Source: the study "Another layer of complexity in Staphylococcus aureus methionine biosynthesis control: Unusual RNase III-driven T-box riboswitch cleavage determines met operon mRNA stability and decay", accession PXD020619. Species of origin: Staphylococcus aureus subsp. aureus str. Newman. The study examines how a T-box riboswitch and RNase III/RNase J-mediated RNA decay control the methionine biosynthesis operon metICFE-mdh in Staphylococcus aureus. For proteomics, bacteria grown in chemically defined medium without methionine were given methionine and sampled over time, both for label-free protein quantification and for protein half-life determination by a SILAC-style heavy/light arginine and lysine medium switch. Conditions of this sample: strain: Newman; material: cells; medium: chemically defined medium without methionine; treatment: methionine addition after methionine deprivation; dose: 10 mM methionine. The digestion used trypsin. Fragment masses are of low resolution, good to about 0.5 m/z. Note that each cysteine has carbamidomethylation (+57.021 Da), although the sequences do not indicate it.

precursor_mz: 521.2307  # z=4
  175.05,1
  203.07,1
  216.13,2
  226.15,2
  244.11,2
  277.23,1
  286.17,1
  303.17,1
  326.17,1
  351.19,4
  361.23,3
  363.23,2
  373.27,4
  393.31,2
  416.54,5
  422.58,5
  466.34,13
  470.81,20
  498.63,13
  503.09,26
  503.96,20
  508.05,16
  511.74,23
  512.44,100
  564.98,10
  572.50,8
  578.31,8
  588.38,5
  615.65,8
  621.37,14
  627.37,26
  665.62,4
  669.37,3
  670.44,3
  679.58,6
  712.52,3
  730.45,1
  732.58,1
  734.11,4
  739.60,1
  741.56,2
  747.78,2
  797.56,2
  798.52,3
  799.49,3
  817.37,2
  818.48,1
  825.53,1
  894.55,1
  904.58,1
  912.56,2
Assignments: y3 at 373.27, y5 at 588.38, y6(2+) at 363.23, y8(2+) at 470.81, y10(2+) at 564.98, y15(3+) at 578.31, y16(3+) at 627.37, b7 at 817.37, b12(2+) at 679.58, b12-18(2+) at 670.44, b9-18(2+) or y9-18(2+) at 512.44, b7 isotope at 818.48
Plausible peptides:
- SDFNHTDHSTTNHSQTPR 0.99
Modifications: none
Theoretical neutral mass: 2080.8947 Da
Mass error: -0.5 ppm
Explained intensity: 48%
Bond coverage: 8 of 17
Protein: Serine protease HtrA-like (NWMN_1621, A0A0H3K902)
Species: Staphylococcus aureus
Precursor neutral mass: 2080.894 Da
Order not fixed by the main ion series: S1-D2, N4-D7, S9-T10, T11-N12, S14-Q15, T16-R18